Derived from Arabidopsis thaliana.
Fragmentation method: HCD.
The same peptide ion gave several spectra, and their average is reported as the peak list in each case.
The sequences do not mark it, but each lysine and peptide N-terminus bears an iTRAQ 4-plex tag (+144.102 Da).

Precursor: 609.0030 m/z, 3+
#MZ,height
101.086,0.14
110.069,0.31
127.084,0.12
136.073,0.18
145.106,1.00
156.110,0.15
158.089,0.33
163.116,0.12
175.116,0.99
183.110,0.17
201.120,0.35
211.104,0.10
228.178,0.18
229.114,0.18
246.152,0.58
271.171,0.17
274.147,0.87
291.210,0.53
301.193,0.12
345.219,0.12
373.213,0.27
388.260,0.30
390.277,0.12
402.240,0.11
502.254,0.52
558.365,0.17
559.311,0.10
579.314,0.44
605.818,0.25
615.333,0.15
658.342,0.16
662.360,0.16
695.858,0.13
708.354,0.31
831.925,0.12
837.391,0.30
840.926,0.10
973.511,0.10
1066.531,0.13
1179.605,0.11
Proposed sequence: EVELTKEESGFLR (0.99)
Elemental formula: C75[13C]6H133N19[15N]2O26
Calculated mass: 1823.9873 Da
Explained intensity: 70%
Source protein: Large ribosomal subunit protein uL6c (RPL6, O23049)
Location: 82-94
Order taken from the database: T5-K6, S9-G10, F11-L12
What each peak is:
145.106: whole tag
158.089: y1-NH3
175.116: y1
201.120: internal VE-CO
211.104: internal VE-H2O
229.114: internal VE
246.152: a1
271.171: y2-NH3
274.147: b1
345.219: a2
373.213: b2
402.240: internal KE
502.254: b3
559.311: b7++
579.314: y5
605.818: y9++
615.333: b4
658.342: b9-H2O++
662.360: y10++
695.858: b10++
708.354: y6
837.391: y7